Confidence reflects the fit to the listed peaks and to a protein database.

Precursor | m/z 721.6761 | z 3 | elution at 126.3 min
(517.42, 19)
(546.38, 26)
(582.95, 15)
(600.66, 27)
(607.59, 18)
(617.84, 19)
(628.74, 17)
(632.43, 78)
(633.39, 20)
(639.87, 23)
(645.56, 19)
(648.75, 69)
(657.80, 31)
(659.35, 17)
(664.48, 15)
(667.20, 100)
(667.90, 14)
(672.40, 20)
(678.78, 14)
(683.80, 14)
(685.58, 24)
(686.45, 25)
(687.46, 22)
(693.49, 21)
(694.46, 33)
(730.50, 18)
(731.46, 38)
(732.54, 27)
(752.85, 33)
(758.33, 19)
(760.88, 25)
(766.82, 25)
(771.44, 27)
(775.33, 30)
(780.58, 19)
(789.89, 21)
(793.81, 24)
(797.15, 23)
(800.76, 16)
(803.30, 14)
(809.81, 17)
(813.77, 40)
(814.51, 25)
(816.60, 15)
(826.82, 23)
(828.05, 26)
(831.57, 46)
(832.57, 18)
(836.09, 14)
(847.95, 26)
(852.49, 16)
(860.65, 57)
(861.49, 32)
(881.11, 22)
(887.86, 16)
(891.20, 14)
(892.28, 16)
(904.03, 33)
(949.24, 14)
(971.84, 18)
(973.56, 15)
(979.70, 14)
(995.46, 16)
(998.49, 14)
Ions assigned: 517.42: y4, 632.43: y5 +D, 731.46: y6 +V, 860.65: y7 +E, 973.56: y8 +I, 667.20: y11++ +PDF, 752.85: y13++ +AT, 809.81: y14++ +I, 546.38: b5, 659.35: b6 +I, 730.50: b7 +A, 831.57: b8 +T, 633.39: y5 isotope, 832.57: b8 isotope, 861.49: y7 isotope
Peptide matches: {"MDIADIATPDFIEVDVNER": "90%"}
Mods: none; Monoisotopic mass: 2162.0201 Da; Mass error: -6.3 ppm; Intensity explained: 33%; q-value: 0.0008; Observed mass: 2162.006 Da; Order not fixed by the main ion series: M1-D5, P9-F11, V16-R19

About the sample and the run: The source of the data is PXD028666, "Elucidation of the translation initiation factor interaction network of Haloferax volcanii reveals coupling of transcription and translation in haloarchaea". The sample comes from Haloferax volcanii. Recorded for this sample: material: cytoplasmic extract, nickel affinity eluate; extract: His6-tag co-affinity isolation, tryptic digest. The protease here was trypsin. MS instrument: LTQ Orbitrap Velos | fragmentation: CID. Fragments were measured at unit resolution, so match them within 0.5 m/z.